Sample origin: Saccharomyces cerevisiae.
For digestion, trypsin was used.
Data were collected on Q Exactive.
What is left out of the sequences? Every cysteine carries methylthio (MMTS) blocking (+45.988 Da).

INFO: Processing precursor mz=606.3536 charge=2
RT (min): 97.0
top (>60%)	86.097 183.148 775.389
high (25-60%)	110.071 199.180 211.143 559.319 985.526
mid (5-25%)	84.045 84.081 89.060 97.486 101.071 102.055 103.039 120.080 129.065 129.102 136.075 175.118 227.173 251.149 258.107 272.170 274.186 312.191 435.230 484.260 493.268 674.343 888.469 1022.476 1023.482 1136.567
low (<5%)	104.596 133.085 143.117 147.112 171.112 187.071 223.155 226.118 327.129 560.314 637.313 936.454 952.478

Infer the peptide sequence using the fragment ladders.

Charge 2+ and m/z 606.3536 put the neutral mass of the precursor at 1210.693 Da.

With water plus a proton (19.018) as the starting point, the y ladder from the C-terminus reads:
y1 175.118: +156.100 = R
y2 274.186: +99.068 = V
y? 559.319: +285.133 = a gap, perhaps E + R, or V + W
y? 674.343: +115.024 = D
y? 775.389: +101.046 = T
y? 888.469: +113.080 = L/I
y? 985.526: +97.057 = P
From: last y ion; to: whole peptide (MH+); difference: 226.17 = possibly L/I + L/I

Combined: <226.17>PLTD<285.133>VR. These steps give only the mass of each gap. Read L as L or I.

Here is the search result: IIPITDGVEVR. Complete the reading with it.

226.17: II, 226.168 by calculation
285.133: GVE, 285.132 by calculation
Its calculated mass is 1210.692 Da, and the precursor gives 1210.693.

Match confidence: almost certain
Ions assigned: y(7)+ (775.389), L/I immonium (86.097), internal IP-CO (183.148), y(9)+ (985.526), a(2)+ (199.180), internal IP (211.143), y(5)+ (559.319), E immonium (102.055), y(9)++ (493.268), y(1)+ (175.118), y(2)+ (274.186), y(8)+ (888.469), y(6)+ (674.343), E-H2O immonium (84.045), b(2)+ (227.173), y(9)-H2O++ (484.260), internal PIT (312.191)